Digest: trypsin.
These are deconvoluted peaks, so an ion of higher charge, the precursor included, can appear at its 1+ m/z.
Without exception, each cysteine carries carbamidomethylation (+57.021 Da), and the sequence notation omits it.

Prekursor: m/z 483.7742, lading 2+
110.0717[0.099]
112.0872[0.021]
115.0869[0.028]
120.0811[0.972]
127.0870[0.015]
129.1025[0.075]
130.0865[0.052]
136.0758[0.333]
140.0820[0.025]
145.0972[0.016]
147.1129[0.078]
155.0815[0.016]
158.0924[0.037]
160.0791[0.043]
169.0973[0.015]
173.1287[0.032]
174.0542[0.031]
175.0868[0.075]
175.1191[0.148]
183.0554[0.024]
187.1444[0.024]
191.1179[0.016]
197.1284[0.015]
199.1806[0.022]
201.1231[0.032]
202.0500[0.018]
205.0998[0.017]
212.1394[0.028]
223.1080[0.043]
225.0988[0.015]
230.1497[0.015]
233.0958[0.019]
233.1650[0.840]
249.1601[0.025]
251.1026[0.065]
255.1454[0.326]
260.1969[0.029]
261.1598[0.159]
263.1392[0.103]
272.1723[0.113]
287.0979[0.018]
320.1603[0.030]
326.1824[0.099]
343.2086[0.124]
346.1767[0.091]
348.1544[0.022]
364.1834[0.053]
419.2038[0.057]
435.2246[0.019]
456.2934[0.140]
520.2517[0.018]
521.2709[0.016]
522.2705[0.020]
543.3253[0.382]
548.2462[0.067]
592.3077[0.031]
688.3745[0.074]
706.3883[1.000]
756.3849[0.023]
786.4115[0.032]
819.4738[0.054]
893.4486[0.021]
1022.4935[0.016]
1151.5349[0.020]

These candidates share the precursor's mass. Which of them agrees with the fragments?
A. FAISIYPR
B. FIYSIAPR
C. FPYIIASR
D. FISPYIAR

Best fit: B
Looking at matched b and y ions, we get 3 for A, 8 for B, 3 for C and 4 for D.

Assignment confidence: 0.99
Fragment matches:
- 112.09: imm(R-NH3)
- 120.08: imm(F)
- 136.08: imm(Y)
- 158.09: y1-NH3
- 169.10: int. AP
- 173.13: int. SI-CO
- 175.12: y1
- 201.12: int. SI
- 223.11: int. YS-CO
- 233.17: a2
- 251.10: int. YS
- 255.15: y2-NH3
- 261.16: b2
- 272.17: y2
- 326.18: y3-NH3
- 343.21: y3
- 435.22: int. YSIA
- 456.29: y4
- 543.33: y5
- 688.37: y6-H2O
- 706.39: y6
- 819.47: y7